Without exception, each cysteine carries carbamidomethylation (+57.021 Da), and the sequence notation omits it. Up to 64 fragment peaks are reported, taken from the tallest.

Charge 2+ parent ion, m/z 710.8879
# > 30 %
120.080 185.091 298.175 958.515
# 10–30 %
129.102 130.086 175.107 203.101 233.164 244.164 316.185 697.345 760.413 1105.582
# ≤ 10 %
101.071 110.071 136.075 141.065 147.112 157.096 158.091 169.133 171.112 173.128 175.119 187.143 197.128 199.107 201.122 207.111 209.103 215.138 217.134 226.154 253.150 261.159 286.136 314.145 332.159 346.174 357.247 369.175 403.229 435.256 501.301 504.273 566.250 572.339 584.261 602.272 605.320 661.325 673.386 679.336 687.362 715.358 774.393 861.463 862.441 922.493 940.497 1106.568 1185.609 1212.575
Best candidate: TTLFPTSTAGSLPK (prob. 99%)
PTMs: none; Precursor mass error: +0.2 ppm; Share of listed intensity explained: 76%; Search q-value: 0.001; Neutral mass: 1419.761 Da; Residues the ladder does not order: G10-S11
Fragment ions:
m/z 298.18: b3-H2O
m/z 958.52: y10
m/z 185.09: b2-H2O
m/z 120.08: Imm-F
m/z 203.10: b2
m/z 244.16: y2
m/z 316.19: b3
m/z 130.09: y1-NH3
m/z 1105.58: y11
m/z 233.16: internal LF-CO
m/z 760.41: y8
m/z 129.10: y1-H2O
m/z 175.11: a2
m/z 861.46: y9
m/z 147.11: y1
m/z 199.11: internal PT
m/z 226.15: y2-H2O
m/z 215.14: internal TL
m/z 187.14: internal TL-CO
m/z 171.11: internal PT-CO
m/z 501.30: y5
m/z 940.50: y10-H2O
m/z 197.13: internal TL-H2O
m/z 201.12: internal SL
m/z 173.13: internal SL-CO
m/z 673.39: y7
m/z 572.34: y6
m/z 261.16: internal LF
m/z 357.25: y3
m/z 346.17: internal FPT
m/z 286.14: internal PTS

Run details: The peptides result from digestion with trypsin. The instrument used was Q Exactive. These are deconvoluted peaks, so an ion of higher charge, the precursor included, can appear at its 1+ m/z.